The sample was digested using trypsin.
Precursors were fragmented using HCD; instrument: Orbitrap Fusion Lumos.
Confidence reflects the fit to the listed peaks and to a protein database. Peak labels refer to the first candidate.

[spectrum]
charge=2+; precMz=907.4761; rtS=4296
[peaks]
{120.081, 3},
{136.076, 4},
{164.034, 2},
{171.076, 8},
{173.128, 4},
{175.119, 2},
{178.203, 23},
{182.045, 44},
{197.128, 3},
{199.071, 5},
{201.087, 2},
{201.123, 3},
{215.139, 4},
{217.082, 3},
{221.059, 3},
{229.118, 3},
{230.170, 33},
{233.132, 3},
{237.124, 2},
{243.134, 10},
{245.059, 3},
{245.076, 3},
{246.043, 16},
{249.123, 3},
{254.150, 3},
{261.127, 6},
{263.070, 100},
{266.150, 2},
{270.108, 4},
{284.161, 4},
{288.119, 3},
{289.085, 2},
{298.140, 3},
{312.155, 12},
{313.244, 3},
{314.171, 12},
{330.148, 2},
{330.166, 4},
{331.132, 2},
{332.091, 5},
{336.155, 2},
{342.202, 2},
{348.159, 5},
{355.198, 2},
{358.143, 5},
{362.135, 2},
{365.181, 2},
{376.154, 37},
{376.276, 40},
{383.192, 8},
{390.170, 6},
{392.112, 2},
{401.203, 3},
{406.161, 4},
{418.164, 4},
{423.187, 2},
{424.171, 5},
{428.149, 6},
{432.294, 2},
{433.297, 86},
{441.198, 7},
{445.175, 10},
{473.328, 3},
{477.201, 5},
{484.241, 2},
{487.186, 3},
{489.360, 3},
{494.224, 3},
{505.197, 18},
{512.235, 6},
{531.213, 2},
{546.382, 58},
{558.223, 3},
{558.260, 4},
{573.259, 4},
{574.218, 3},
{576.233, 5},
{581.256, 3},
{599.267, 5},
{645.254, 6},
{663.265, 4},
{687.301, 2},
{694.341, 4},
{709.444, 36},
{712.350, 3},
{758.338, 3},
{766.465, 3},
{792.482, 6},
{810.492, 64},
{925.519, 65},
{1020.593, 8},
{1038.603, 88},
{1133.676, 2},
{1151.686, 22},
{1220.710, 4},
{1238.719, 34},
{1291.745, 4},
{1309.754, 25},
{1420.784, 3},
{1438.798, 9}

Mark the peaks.
376.276,y(1)
433.297,y(2)
546.382,y(3)
709.444,y(4)
810.492,y(5)
925.519,y(6)
1038.603,y(7)
1151.686,y(8)
1238.719,y(9)
1309.754,y(10)
1438.798,y(11)
263.070,b(2)
376.154,b(3)
505.197,b(4)
576.233,b(5)
663.265,b(6)
792.482,y(5)-H2O
1020.593,y(7)-H2O
1133.676,y(8)-H2O
1220.710,y(9)-H2O
1291.745,y(10)-H2O
1420.784,y(11)-H2O
199.071,b(2)-CH4SO
245.059,b(2)-H2O
312.155,b(3)-CH4SO
358.143,b(3)-H2O
441.198,b(4)-CH4SO
487.186,b(4)-H2O
512.235,b(5)-CH4SO
558.223,b(5)-H2O
599.267,b(6)-CH4SO
645.254,b(6)-H2O
712.350,b(7)-CH4SO
758.338,b(7)-H2O
348.159,a(3)
477.201,a(4)
173.128,int. SI-CO
201.087,int. EA
201.123,int. SI
215.139,int. LE-CO
217.082,int. DT
229.118,int. LD
233.132,int. M(ox)L-CO
243.134,int. LE
261.127,int. M(ox)L
270.108,int. EAS-H2O
288.119,int. EAS
314.171,int. LEA
330.166,int. LDT
342.202,int. ILD
390.170,int. M(ox)LE
401.203,int. LEAS
136.076,Imm-Y
230.170,cleaved tag

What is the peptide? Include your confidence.
DM(ox)LEASILDTYLGK(tmt), probability 0.99

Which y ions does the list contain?
y1, y2, y3, y4, y5, y6, y7, y8, y9, y10 and y11.

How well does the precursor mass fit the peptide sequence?
Calculated m/z 907.4764 implies an error of -0.3 ppm.

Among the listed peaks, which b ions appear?
b2, b3, b4, b5 and b6.

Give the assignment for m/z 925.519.
The peak at m/z 925.519 is y(6): the last 6 residues (DTYLGK), charge 1+.